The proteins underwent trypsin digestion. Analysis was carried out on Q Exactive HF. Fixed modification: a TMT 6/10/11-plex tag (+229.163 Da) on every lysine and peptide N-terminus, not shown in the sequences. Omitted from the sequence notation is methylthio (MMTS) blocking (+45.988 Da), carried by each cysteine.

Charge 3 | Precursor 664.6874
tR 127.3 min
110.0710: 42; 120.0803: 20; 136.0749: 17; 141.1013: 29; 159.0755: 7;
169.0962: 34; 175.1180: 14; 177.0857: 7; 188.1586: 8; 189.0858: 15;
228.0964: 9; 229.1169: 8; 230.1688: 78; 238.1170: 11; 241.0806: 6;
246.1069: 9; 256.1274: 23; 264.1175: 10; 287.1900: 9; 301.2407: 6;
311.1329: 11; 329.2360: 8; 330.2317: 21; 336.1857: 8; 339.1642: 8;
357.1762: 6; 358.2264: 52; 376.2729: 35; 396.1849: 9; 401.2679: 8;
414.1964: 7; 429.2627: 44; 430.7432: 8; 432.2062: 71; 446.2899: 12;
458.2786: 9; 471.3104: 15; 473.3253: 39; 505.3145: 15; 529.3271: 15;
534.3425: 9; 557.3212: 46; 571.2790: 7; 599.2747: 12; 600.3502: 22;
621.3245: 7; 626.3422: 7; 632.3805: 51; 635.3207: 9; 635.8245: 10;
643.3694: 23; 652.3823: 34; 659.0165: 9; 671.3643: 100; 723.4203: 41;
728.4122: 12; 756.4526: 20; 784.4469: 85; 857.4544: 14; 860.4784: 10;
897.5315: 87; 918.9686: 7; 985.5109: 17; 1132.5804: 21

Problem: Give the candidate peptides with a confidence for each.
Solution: QLEQEQFHAFEK, firm

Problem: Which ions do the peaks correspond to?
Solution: 230.1688: intact tag, 358.2264: b1, 110.0710: H immonium, 723.4203: y4, 376.2729: y1, 652.3823: y3, 600.3502: b3, 330.2317: a1, 1132.5804: b7, 120.0803: F immonium, 985.5109: b6, 505.3145: y2, 471.3104: b2, 857.4544: b5, 728.4122: b4, 860.4784: y5, 635.8245: b8^2 isotope, 635.3207: b8^2, 659.0165: p-NH3^3, 430.7432: y5^2

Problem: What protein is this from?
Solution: STAM-binding protein (Stambp, Q8R424, Rattus norvegicus), residues 156 to 167.

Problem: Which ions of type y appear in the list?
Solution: y1, y2, y3, y4 and y5.

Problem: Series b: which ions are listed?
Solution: b1, b2, b3, b4, b5, b6, b7 and b8.